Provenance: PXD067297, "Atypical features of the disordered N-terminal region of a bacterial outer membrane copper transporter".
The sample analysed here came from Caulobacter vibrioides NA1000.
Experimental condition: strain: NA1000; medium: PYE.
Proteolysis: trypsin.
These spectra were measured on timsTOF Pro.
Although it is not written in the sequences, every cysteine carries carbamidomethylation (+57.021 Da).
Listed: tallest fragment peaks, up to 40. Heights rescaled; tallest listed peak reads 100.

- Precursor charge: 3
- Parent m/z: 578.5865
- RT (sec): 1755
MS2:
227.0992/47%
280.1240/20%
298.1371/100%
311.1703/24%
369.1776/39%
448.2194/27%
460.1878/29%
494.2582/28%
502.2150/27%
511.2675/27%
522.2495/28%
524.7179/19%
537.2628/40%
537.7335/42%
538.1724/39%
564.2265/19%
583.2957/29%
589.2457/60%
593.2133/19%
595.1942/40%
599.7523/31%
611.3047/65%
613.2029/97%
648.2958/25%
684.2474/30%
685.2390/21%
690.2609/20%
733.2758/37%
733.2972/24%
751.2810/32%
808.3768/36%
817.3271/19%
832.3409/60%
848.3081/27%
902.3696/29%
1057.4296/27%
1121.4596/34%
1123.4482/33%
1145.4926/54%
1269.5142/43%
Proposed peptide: ELAPEAPAAEAAPESAEG + an aluminium ion in place of three protons (+23.958 Da) (site open) (confidence 40%)
Assignments: 589.2457 (y6), 1123.4482 (y12), 611.3047 (b6), 1145.4926 (b12), 522.2495 (b5-H2O)